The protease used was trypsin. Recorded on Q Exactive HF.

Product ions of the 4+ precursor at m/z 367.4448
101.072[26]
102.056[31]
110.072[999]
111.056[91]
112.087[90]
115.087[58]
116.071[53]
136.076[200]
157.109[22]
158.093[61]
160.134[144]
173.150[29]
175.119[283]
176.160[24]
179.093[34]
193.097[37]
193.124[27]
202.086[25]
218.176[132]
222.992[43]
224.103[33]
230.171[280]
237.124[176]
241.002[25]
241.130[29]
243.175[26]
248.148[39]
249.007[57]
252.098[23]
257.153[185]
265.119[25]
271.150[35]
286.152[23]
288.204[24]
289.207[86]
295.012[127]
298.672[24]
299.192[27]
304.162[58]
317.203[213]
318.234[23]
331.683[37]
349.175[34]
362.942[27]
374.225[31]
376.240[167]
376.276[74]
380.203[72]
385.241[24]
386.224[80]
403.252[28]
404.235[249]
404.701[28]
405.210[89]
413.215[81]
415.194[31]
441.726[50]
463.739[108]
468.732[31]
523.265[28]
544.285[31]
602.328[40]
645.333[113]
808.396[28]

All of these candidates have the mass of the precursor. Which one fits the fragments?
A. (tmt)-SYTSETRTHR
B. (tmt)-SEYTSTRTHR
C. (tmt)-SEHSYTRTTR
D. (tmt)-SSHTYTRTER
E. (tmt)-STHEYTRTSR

(D)
b and y ions matched to peaks: 2 for A, 2 for B, 2 for C, 9 for D and 2 for E.

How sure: 0.99
Ion assignments:
m/z 102.056: imm. E
m/z 110.072: imm. H
m/z 112.087: imm. R-17
m/z 136.076: imm. Y
m/z 157.109: y1-18
m/z 158.093: y1-17
m/z 175.119: y1
m/z 230.171: intact tag
m/z 237.124: internal TY-28
m/z 265.119: internal TY
m/z 271.150: b3^2
m/z 286.152: y2-18
m/z 289.207: a1
m/z 304.162: y2
m/z 317.203: b1
m/z 331.683: y5^2
m/z 362.942: precursor-18^4
m/z 376.240: a2
m/z 386.224: b2-18
m/z 404.235: b2
m/z 404.701: y6-17^2
m/z 405.210: y3
m/z 413.215: y6^2
m/z 463.739: y7^2
m/z 523.265: b7-17^2
m/z 544.285: y4-17
m/z 645.333: y5-17
m/z 808.396: y6-17